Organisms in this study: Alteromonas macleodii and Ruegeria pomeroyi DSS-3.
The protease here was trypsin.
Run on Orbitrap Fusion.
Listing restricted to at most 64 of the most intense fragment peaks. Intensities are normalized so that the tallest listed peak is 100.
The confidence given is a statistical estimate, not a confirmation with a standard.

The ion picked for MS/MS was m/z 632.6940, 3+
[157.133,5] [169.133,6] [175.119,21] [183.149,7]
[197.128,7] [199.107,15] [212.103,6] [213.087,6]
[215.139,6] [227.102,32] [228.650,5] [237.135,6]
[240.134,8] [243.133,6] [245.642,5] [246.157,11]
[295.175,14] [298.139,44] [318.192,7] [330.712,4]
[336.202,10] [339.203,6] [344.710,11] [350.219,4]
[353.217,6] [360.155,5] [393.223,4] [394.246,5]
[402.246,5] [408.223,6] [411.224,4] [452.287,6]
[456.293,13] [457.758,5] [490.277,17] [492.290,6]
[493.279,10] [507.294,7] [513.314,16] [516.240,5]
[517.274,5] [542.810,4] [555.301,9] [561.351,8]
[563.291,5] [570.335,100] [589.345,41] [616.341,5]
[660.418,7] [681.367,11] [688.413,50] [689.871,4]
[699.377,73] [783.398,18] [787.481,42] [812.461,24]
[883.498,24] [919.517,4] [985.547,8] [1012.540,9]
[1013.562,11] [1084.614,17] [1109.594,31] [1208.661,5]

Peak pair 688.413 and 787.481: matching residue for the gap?
Difference 99.068, in line with valine (V) (residue mass 99.068).

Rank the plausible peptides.
#1 VPAAIHVVPEALEGGPIAR	0.99

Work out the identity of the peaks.
a2 (169.133), y1 (175.119), b2 (197.128), internal-PE-CO (199.107), internal-GGP (212.103), internal-LE-CO (215.139), internal-PE (227.102), y4(2+) (228.650), internal-HV (237.135), internal-PAA (240.134), internal-LE (243.133), y2 (246.157), b6(2+) (295.175), internal-PEA (298.139), internal-HVV (336.202), b4 (339.203), b7(2+) (344.710), internal-IHV (350.219), internal-PAAI (353.217), internal-AAIH (393.223), b8(2+) (394.246), internal-PEAL (411.224), b5 (452.287), y4 (456.293), internal-PAAIH (490.277), b10(2+) (507.294), y5 (513.314), b11(2+) (542.810), y11(2+) (555.301), a6 (561.351), y6 (570.335), b6 (589.345), a7 (660.418), y7-H2O (681.367), b7 (688.413), y7 (699.377), b8 (787.481), y8 (812.461), y9 (883.498), y10 (1012.540), b11 (1084.614), y11 (1109.594), y12 (1208.661)

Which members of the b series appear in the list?
b2, b4, b5, b6, b7, b8, b10 and b11.

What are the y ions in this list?
y1, y2, y4, y5, y6, y7, y8, y9, y10, y11 and y12.

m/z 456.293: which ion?
The m/z 456.293 peak is y4, meaning the last 4 residues (PIAR), charge 1+.

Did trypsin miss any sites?
No site was missed.